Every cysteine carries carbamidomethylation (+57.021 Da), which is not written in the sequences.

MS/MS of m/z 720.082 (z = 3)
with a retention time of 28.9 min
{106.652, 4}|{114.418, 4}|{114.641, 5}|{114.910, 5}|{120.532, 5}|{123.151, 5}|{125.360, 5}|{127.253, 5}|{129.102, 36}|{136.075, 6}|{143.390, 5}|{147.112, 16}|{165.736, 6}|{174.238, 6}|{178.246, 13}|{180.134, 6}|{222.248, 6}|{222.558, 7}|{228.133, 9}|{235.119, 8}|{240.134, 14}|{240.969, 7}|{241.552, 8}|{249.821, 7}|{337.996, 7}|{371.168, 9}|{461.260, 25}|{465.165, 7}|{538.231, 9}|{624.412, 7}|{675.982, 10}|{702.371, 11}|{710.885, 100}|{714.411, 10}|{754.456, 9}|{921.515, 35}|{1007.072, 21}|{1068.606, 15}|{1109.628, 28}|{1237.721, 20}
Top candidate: ALLRPVGSVSEKPHVAQLEK (toss-up, 60%)
Neutral mass: 2157.224 Da
Ions assigned:
| m/z | ion |
|---|---|
| 129.10 | y1-18 |
| 921.52 | y8 |
| 1109.63 | b11 |
| 461.26 | y8^2+ |
| 1237.72 | b12 |
| 147.11 | y1 |
| 714.41 | p-17^3+ |

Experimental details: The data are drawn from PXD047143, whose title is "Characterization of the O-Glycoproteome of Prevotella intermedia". The sample derives from Prevotella intermedia ATCC 25611 = DSM 20706. Peptides were generated by digestion with trypsin. Measurements were performed with Orbitrap Fusion Lumos as the instrument.